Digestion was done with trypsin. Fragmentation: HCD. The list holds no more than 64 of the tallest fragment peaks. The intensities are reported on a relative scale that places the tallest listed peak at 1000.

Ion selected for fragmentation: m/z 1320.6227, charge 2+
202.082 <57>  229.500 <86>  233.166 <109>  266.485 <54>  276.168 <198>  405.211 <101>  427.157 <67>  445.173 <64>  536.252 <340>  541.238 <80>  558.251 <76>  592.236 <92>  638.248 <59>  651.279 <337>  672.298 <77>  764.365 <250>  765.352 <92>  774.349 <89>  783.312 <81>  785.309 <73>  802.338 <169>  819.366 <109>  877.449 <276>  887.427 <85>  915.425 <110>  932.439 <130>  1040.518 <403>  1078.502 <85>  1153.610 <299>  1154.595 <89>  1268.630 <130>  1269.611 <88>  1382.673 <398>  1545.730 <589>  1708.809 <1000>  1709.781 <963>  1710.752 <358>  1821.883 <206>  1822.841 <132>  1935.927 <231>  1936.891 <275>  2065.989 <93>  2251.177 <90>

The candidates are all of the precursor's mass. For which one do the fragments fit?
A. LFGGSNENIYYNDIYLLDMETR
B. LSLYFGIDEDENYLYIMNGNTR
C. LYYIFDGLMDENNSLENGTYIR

LFGGSNENIYYNDIYLLDMETR, choice A. A count of matched b and y ions gives 15 for A, 1 for B and 0 for C.

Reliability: confident, 99%
Peak identities: 202.082 -> internal SN; 233.166 -> a2; 276.168 -> y2; 405.211 -> y3; 445.173 -> internal SNEN; 536.252 -> y4; 651.279 -> y5; 764.365 -> y6; 802.338 -> b8-NH3; 819.366 -> b8; 877.449 -> y7; 915.425 -> b9-NH3; 1040.518 -> y8; 1153.610 -> y9; 1268.630 -> y10; 1382.673 -> y11; 1545.730 -> y12; 1708.809 -> y13; 1821.883 -> y14; 1935.927 -> y15